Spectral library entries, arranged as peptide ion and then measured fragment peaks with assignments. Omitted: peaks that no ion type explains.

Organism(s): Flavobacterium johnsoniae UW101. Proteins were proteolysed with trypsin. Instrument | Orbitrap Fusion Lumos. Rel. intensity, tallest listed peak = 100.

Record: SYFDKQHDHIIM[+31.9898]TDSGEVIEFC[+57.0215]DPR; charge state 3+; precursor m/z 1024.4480
175.1178/10.8 [y1] 223.1065/25.2 [a2]
223.1539/1.6 [int(HI-28)] 225.0968/1.5 [int(HD-28)]
244.1282/1.5 [int(DK)] 251.1014/9.1 [b2]
251.1492/1.5 [int(HI)] 253.0917/3.0 [int(HD)]
254.1598/3.2 [y2-18] 255.1438/5.9 [y2-17]
263.1000/1.3 [int(FD)] 272.1703/100.0 [y2]
274.1018/1.1 [int(SGE)] 277.1196/2.8 [int(IM[+31.9898])]
366.1750/1.7 [int(DHI)] 380.1104/1.6 [int(M[+31.9898]TD)]
391.1952/1.3 [int(FDK)] 398.1674/1.4 [b3]
509.2432/1.2 [y8-18^2+] 513.1956/2.0 [b4]
579.7490/4.8 [b9^2+] 636.2901/3.3 [b10^2+]
694.2944/4.2 [y5] 751.3361/2.2 [b6-18]
769.3480/3.5 [b6] 774.3524/1.4 [b12^2+]
823.3356/5.6 [y6] 906.4059/1.7 [b7]
936.4194/8.3 [y7] 954.4088/1.3 [b16^2+]
1009.9255/1.9 [b17-18^2+] 1018.9315/2.3 [b17^2+]
1019.4315/3.2 [b17^2+ isotope] 1021.4352/6.4 [b8]
1035.4884/5.5 [y8] 1130.5013/1.5 [a9]
1140.4828/1.3 [b9-18] 1158.4924/3.8 [b9]
1221.5475/3.0 [y10] 1243.5732/2.3 [a10]
1271.5693/3.9 [b10] 1308.5781/4.1 [y11]
1384.6587/1.6 [b11] 1385.6598/1.7 [b11 isotope]
1687.6793/1.9 [y14] 1800.7656/1.2 [y15]
1801.7721/1.4 [y15 isotope]
Probability: 90%